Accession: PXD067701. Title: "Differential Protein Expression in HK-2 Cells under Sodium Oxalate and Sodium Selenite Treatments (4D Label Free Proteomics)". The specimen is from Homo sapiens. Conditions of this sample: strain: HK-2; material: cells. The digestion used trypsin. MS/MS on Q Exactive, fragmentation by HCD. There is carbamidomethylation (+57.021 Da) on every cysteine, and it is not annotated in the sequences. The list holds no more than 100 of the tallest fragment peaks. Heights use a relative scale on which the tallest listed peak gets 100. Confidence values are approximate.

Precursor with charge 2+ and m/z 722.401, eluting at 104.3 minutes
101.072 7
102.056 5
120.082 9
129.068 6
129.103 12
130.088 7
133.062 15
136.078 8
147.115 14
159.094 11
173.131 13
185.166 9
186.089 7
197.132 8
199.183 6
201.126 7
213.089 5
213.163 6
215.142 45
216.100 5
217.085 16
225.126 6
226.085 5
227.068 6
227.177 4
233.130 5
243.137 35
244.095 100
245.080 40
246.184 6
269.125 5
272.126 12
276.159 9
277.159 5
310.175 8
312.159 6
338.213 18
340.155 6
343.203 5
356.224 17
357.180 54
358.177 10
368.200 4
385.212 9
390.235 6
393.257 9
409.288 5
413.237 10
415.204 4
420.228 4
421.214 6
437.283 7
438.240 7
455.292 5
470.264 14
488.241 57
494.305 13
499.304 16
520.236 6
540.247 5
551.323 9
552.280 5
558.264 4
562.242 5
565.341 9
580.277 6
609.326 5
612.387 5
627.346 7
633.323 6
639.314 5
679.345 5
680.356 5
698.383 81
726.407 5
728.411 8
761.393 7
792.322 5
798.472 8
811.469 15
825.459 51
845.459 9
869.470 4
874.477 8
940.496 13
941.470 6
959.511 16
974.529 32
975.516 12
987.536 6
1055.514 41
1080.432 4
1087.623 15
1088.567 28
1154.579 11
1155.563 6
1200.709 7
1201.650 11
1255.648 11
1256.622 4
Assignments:
  147.115 y1
  276.159 y2
  488.241 y4
  698.383 y6
  811.469 y7
  974.529 y8
  1087.623 y9
  1200.709 y10
  244.095 b2
  357.180 b3
  470.264 b4
  633.323 b5
  129.103 y1-H2O
  130.088 y1-NH3
  680.356 y6-H2O
  226.085 b2-H2O
  227.068 b2-NH3
  340.155 b3-NH3
  728.411 b6-H2O
  825.459 b7-H2O
  216.100 a2
  101.072 Q immonium
  102.056 E immonium
  136.078 Y immonium
Proposed peptides: {"DQLIYIPLPDEK": "confident"}
Mods: none | Calculated mass: 1442.7657 Da | Intensity explained: 42% | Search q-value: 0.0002 | Protein: Transitional endoplasmic reticulum ATPase (VCP, P55072)